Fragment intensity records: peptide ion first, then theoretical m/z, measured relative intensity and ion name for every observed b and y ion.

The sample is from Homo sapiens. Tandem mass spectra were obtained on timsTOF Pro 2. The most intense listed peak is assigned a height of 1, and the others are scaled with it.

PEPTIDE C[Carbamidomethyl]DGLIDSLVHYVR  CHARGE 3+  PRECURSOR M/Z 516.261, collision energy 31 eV
m/z = 1101.605, relInt = 0.24, ion = y9
m/z = 988.521, relInt = 0.67, ion = y8
m/z = 873.494, relInt = 0.39, ion = y7
m/z = 786.462, relInt = 0.48, ion = y6
m/z = 761.313, relInt = 0.31, ion = b7
m/z = 693.872, relInt = 0.28, ion = y12^2
m/z = 673.378, relInt = 0.58, ion = y5
m/z = 636.359, relInt = 0.66, ion = y11^2
m/z = 574.310, relInt = 1.00, ion = y4
m/z = 551.306, relInt = 0.50, ion = y9^2
m/z = 494.764, relInt = 0.56, ion = y8^2
m/z = 446.170, relInt = 0.45, ion = b4
m/z = 437.251, relInt = 0.43, ion = y3
m/z = 337.193, relInt = 0.67, ion = y5^2
m/z = 333.086, relInt = 0.63, ion = b3
m/z = 287.658, relInt = 0.81, ion = y4^2

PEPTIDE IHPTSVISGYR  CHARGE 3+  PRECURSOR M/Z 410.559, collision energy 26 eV
m/z = 882.468, relInt = 0.27, ion = y8
m/z = 781.420, relInt = 0.23, ion = y7
m/z = 748.435, relInt = 0.65, ion = b7
m/z = 694.388, relInt = 0.45, ion = y6
m/z = 635.351, relInt = 0.72, ion = b6
m/z = 595.320, relInt = 0.64, ion = y5
m/z = 536.283, relInt = 0.85, ion = b5
m/z = 482.236, relInt = 0.88, ion = y4
m/z = 449.251, relInt = 0.33, ion = b4
m/z = 395.204, relInt = 0.44, ion = y3
m/z = 338.182, relInt = 0.61, ion = y2
m/z = 298.164, relInt = 0.75, ion = y5^2
m/z = 251.150, relInt = 1.00, ion = b2

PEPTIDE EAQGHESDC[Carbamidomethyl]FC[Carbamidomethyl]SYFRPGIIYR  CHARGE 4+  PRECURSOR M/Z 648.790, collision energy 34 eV
m/z = 1014.902, relInt = 0.42, ion = b17^2
m/z = 1014.358, relInt = 0.29, ion = b9
m/z = 970.943, relInt = 0.39, ion = y15^2
m/z = 854.328, relInt = 0.46, ion = b8
m/z = 789.898, relInt = 0.53, ion = y12^2
m/z = 786.280, relInt = 0.36, ion = b13^2
m/z = 739.301, relInt = 0.77, ion = b7
m/z = 718.425, relInt = 0.35, ion = y6
m/z = 716.364, relInt = 1.00, ion = y11^2
m/z = 652.269, relInt = 0.50, ion = b6
m/z = 636.348, relInt = 0.42, ion = y10^2
m/z = 621.372, relInt = 0.39, ion = y5
m/z = 592.832, relInt = 0.52, ion = y9^2
m/z = 523.226, relInt = 0.83, ion = b5
m/z = 511.301, relInt = 0.67, ion = y8^2

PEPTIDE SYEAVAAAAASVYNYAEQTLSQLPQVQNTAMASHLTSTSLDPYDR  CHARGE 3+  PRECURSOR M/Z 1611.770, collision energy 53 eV
m/z = 1693.785, relInt = 0.41, ion = y15
m/z = 1616.283, relInt = 0.55, ion = y29^2
m/z = 1531.706, relInt = 0.32, ion = b15
m/z = 1267.616, relInt = 0.40, ion = y11
m/z = 1216.579, relInt = 0.08, ion = y22^2
m/z = 1104.024, relInt = 0.47, ion = y20^2
m/z = 1091.537, relInt = 0.37, ion = b12
m/z = 1054.489, relInt = 0.49, ion = y19^2
m/z = 1053.485, relInt = 0.47, ion = y9
m/z = 966.453, relInt = 0.31, ion = y8
m/z = 905.436, relInt = 0.74, ion = b10
m/z = 882.915, relInt = 1.00, ion = y16^2
m/z = 865.405, relInt = 0.88, ion = y7
m/z = 847.396, relInt = 0.78, ion = y15^2
m/z = 834.399, relInt = 0.32, ion = b9
m/z = 763.362, relInt = 0.29, ion = b8
m/z = 746.357, relInt = 0.72, ion = y13^2
m/z = 692.325, relInt = 0.68, ion = b7
m/z = 665.289, relInt = 0.46, ion = y5
m/z = 621.288, relInt = 0.49, ion = b6
m/z = 550.262, relInt = 0.44, ion = y4
m/z = 550.251, relInt = 0.08, ion = b5
m/z = 451.182, relInt = 0.34, ion = b4

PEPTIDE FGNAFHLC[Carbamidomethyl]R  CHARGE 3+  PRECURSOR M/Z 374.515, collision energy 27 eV
m/z = 803.398, relInt = 0.21, ion = y6
m/z = 787.389, relInt = 0.15, ion = b7
m/z = 732.361, relInt = 0.27, ion = y5
m/z = 585.293, relInt = 1.00, ion = y4
m/z = 448.234, relInt = 0.37, ion = y3
m/z = 402.203, relInt = 0.33, ion = y6^2
m/z = 366.684, relInt = 0.35, ion = y5^2
m/z = 335.150, relInt = 0.22, ion = y2
m/z = 293.150, relInt = 0.41, ion = y4^2

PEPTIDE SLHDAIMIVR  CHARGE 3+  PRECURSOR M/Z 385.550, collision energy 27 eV
m/z = 817.460, relInt = 0.41, ion = y7
m/z = 768.371, relInt = 0.31, ion = b7
m/z = 637.330, relInt = 0.55, ion = b6
m/z = 524.246, relInt = 0.88, ion = b5
m/z = 518.312, relInt = 1.00, ion = y4
m/z = 477.763, relInt = 0.55, ion = y8^2
m/z = 453.209, relInt = 0.47, ion = b4
m/z = 387.271, relInt = 0.77, ion = y3
m/z = 338.182, relInt = 0.63, ion = b3
m/z = 274.187, relInt = 0.53, ion = y2

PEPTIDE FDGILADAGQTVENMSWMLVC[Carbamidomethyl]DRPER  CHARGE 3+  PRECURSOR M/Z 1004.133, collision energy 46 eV
m/z = 1354.119, relInt = 0.29, ion = b24^2
m/z = 1346.138, relInt = 0.47, ion = y23^2
m/z = 1317.632, relInt = 0.29, ion = b13
m/z = 1289.596, relInt = 0.60, ion = y22^2
m/z = 1233.054, relInt = 0.63, ion = y21^2
m/z = 1197.535, relInt = 1.00, ion = y20^2
m/z = 1175.566, relInt = 0.18, ion = y9
m/z = 1140.022, relInt = 0.48, ion = y19^2
m/z = 1104.503, relInt = 0.63, ion = y18^2
m/z = 1089.521, relInt = 0.16, ion = b11
m/z = 1011.963, relInt = 0.46, ion = y16^2
m/z = 988.473, relInt = 0.25, ion = b10
m/z = 961.440, relInt = 0.51, ion = y15^2
m/z = 931.441, relInt = 0.30, ion = y7
m/z = 911.905, relInt = 0.19, ion = y14^2
m/z = 860.415, relInt = 0.19, ion = b9
m/z = 832.373, relInt = 0.49, ion = y6
m/z = 803.393, relInt = 0.42, ion = b8
m/z = 732.356, relInt = 0.64, ion = b7
m/z = 681.326, relInt = 0.40, ion = y10^2
m/z = 617.329, relInt = 0.34, ion = b6
m/z = 588.287, relInt = 0.28, ion = y9^2
m/z = 557.315, relInt = 0.48, ion = y4
m/z = 546.292, relInt = 0.36, ion = b5
m/z = 433.208, relInt = 0.54, ion = b4
m/z = 401.214, relInt = 0.52, ion = y3
m/z = 320.124, relInt = 0.87, ion = b3
m/z = 263.103, relInt = 0.65, ion = b2

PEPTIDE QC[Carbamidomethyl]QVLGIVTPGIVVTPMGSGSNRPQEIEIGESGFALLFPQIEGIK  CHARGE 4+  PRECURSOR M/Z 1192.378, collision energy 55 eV
m/z = 1559.805, relInt = 0.40, ion = b30^2
m/z = 1487.269, relInt = 0.56, ion = y28^2
m/z = 1432.820, relInt = 0.38, ion = y13
m/z = 1266.688, relInt = 0.06, ion = b12
m/z = 1228.730, relInt = 0.37, ion = y11
m/z = 1176.612, relInt = 0.45, ion = b23^2
m/z = 1157.693, relInt = 0.32, ion = y10
m/z = 1044.609, relInt = 0.23, ion = y9
m/z = 999.529, relInt = 0.51, ion = b9
m/z = 931.525, relInt = 0.51, ion = y8
m/z = 898.482, relInt = 0.40, ion = b8
m/z = 799.413, relInt = 0.52, ion = b7
m/z = 784.456, relInt = 1.00, ion = y7
m/z = 686.329, relInt = 0.44, ion = b6
m/z = 629.308, relInt = 0.71, ion = b5
m/z = 559.345, relInt = 0.79, ion = y5
m/z = 516.224, relInt = 0.38, ion = b4
m/z = 446.261, relInt = 0.44, ion = y4
m/z = 223.634, relInt = 0.06, ion = y4^2

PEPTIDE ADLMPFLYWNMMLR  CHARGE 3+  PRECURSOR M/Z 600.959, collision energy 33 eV
m/z = 1370.675, relInt = 0.35, ion = y10
m/z = 1126.554, relInt = 0.50, ion = y8
m/z = 1013.470, relInt = 0.38, ion = y7
m/z = 850.406, relInt = 0.89, ion = y6
m/z = 788.401, relInt = 0.56, ion = b7
m/z = 685.841, relInt = 0.82, ion = y10^2
m/z = 675.317, relInt = 0.49, ion = b6
m/z = 664.327, relInt = 0.48, ion = y5
m/z = 550.284, relInt = 0.70, ion = y4
m/z = 528.249, relInt = 0.42, ion = b5
m/z = 507.238, relInt = 0.71, ion = y7^2
m/z = 419.243, relInt = 0.98, ion = y3
m/z = 300.155, relInt = 1.00, ion = b3

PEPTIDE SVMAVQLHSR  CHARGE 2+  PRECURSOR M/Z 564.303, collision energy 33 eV
m/z = 941.499, relInt = 0.57, ion = y8
m/z = 866.455, relInt = 0.22, ion = b8
m/z = 810.458, relInt = 0.30, ion = y7
m/z = 739.421, relInt = 1.00, ion = y6
m/z = 640.353, relInt = 0.57, ion = y5
m/z = 616.312, relInt = 0.33, ion = b6
m/z = 512.294, relInt = 0.46, ion = y4
m/z = 399.210, relInt = 0.26, ion = y3
m/z = 389.185, relInt = 0.26, ion = b4
m/z = 318.148, relInt = 0.23, ion = b3
m/z = 262.151, relInt = 0.55, ion = y2

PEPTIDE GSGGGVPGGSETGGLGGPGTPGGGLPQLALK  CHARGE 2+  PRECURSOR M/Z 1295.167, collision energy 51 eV
m/z = 1419.795, relInt = 1.00, ion = y16
m/z = 1227.560, relInt = 0.58, ion = b16
m/z = 1151.678, relInt = 0.85, ion = y12
m/z = 1050.631, relInt = 0.94, ion = y11
m/z = 669.429, relInt = 0.71, ion = y6
m/z = 512.246, relInt = 0.94, ion = b7

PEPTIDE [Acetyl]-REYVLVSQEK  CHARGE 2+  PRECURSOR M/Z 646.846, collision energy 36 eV
m/z = 1146.579, relInt = 0.11, ion = b9
m/z = 1094.573, relInt = 0.18, ion = y9
m/z = 1017.536, relInt = 0.03, ion = b8
m/z = 965.530, relInt = 1.00, ion = y8
m/z = 802.467, relInt = 0.90, ion = y7
m/z = 802.446, relInt = 0.19, ion = b6
m/z = 703.398, relInt = 0.03, ion = y6
m/z = 703.377, relInt = 0.25, ion = b5
m/z = 590.314, relInt = 0.06, ion = y5
m/z = 590.293, relInt = 0.50, ion = b4
m/z = 491.225, relInt = 0.50, ion = b3
m/z = 328.162, relInt = 0.65, ion = b2
m/z = 276.155, relInt = 0.32, ion = y2

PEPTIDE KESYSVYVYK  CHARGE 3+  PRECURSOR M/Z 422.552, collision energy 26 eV
m/z = 857.404, relInt = 0.16, ion = b7
m/z = 758.408, relInt = 0.17, ion = y6
m/z = 694.341, relInt = 0.53, ion = b6
m/z = 671.376, relInt = 0.13, ion = y5
m/z = 595.272, relInt = 0.33, ion = b5
m/z = 572.308, relInt = 1.00, ion = y4
m/z = 508.240, relInt = 0.27, ion = b4
m/z = 409.245, relInt = 0.27, ion = y3
m/z = 345.177, relInt = 0.21, ion = b3
m/z = 310.176, relInt = 0.15, ion = y2
m/z = 258.145, relInt = 0.43, ion = b2